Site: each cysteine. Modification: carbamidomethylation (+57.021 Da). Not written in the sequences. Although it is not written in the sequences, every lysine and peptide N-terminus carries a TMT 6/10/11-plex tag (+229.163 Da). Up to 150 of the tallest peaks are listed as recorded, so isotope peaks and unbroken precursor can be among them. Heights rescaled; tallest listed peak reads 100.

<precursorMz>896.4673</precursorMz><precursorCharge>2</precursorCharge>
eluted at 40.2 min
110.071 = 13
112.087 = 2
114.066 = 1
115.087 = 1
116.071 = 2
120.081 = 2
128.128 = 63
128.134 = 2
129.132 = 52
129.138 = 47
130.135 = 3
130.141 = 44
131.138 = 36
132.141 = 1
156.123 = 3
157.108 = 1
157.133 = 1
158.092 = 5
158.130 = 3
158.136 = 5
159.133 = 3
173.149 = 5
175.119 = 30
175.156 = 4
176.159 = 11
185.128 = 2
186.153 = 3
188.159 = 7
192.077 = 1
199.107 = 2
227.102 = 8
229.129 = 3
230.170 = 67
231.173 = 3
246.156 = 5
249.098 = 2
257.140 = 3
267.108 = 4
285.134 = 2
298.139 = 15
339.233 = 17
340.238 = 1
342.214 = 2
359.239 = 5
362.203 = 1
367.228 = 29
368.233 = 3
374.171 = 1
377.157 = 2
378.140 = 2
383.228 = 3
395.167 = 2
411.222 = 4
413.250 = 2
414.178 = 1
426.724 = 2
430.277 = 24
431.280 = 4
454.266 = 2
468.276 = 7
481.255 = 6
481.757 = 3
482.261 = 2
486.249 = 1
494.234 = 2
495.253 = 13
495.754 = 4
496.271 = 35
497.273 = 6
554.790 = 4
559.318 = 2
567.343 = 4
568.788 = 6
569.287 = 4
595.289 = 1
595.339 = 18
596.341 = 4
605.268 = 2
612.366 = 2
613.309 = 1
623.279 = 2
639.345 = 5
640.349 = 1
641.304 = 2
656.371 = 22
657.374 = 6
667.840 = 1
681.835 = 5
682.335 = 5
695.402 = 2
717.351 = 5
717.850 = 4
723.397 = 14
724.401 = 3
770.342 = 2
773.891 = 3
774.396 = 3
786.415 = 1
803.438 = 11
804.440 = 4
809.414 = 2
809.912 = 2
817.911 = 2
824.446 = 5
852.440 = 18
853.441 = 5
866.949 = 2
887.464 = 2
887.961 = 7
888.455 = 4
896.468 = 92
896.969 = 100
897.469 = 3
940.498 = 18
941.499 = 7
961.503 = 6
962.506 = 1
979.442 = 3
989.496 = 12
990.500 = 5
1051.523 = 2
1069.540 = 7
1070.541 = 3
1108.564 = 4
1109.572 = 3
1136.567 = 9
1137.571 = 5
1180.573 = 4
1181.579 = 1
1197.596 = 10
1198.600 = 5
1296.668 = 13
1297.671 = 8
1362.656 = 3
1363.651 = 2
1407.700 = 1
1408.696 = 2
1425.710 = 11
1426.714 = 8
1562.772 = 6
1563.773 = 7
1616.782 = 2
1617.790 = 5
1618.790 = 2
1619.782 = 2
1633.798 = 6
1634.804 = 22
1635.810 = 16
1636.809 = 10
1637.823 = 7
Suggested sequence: HEVQEHFPEALAR, near certain, 99%
Calculated mass: 1790.9267 Da | Intensity explained: 86% | Bonds covered: 12 of 12 | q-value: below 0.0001 | Precursor neutral mass: 1790.920 Da | Stretches of unproven order: none
Ions assigned:
  110.071 H immonium
  112.087 R-NH3 immonium
  120.081 F immonium
  128.128 reporter ion
  128.134 reporter ion
  129.132 reporter ion
  129.138 reporter ion
  130.135 reporter ion
  130.141 reporter ion
  131.138 reporter ion
  132.141 reporter ion 13C
  157.108 y1-H2O
  157.133 int AL-CO
  158.092 y1-NH3
  175.119 y1
  185.128 int AL
  199.107 int PE-CO
  227.102 int PE
  229.129 y2-NH3
  230.170 cleaved tag
  231.173 cleaved tag 13C
  246.156 y2
  249.098 int EH-H2O
  257.140 int HF-CO
  267.108 int EH
  285.134 int HF
  298.139 int PEA
  339.233 a1
  340.238 a1 13C
  342.214 y3-NH3
  359.239 y3
  367.228 b1
  368.233 b1 13C
  374.171 int FPE
  377.157 int QEH-H2O
  395.167 int QEH
  411.222 int PEAL
  413.250 y4-NH3
  414.178 int EHF
  430.277 y4
  431.280 y4 13C
  468.276 a2
  482.261 int PEALA
  486.249 b6-H2O 2+
  494.234 int VQEH
  495.253 b6 2+
  495.754 b6 2+ 13C
  496.271 b2
  497.273 b2 13C
  559.318 y5
  567.343 a3
  568.788 b7 2+
  569.287 b7 2+ 13C
  595.339 b3
  596.341 b3 13C
  639.345 y6-NH3
  640.349 y6-NH3 13C
  656.371 y6
  657.374 y6 13C
  681.835 b9 2+
  682.335 b9 2+ 13C
  695.402 a4
  717.351 b10 2+
  717.850 b10 2+ 13C
  723.397 b4
  724.401 b4 13C
  773.891 b11 2+
  774.396 b11 2+ 13C
  786.415 y7-NH3
  803.438 y7
  804.440 y7 13C
  809.414 b12 2+
  809.912 b12 2+ 13C
  824.446 a5
  852.440 b5
  853.441 b5 13C
  887.464 p-H2O 2+
  887.961 p-NH3 2+
  888.455 p-NH3 2+ 13C
  896.468 p 2+
  896.969 p 2+ 13C
  897.469 p 2+ 13C2
  940.498 y8
  941.499 y8 13C
  961.503 a6
  962.506 a6 13C
  989.496 b6
  990.500 b6 13C
  1051.523 y9-H2O
  1069.540 y9
  1070.541 y9 13C
  1108.564 a7
  1109.572 a7 13C
  1136.567 b7
  1137.571 b7 13C
  1180.573 y10-NH3
  1181.579 y10-NH3 13C
  1197.596 y10
  1198.600 y10 13C
  1296.668 y11
  1297.671 y11 13C
  1362.656 b9
  1363.651 b9 13C
  1407.700 y12-H2O
  1408.696 y12-H2O 13C
  1425.710 y12
  1426.714 y12 13C

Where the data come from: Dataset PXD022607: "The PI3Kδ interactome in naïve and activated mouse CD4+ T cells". The sample material stems from Mus musculus. Experimental condition: material: CD4+ T cell blasts; extract: streptavidin affinity purification; mixed: p110δ-AviTag vs control pull-down, unstimulated vs TCR-stimulated. Proteins were digested with trypsin. Instrument: Q Exactive Plus, HCD.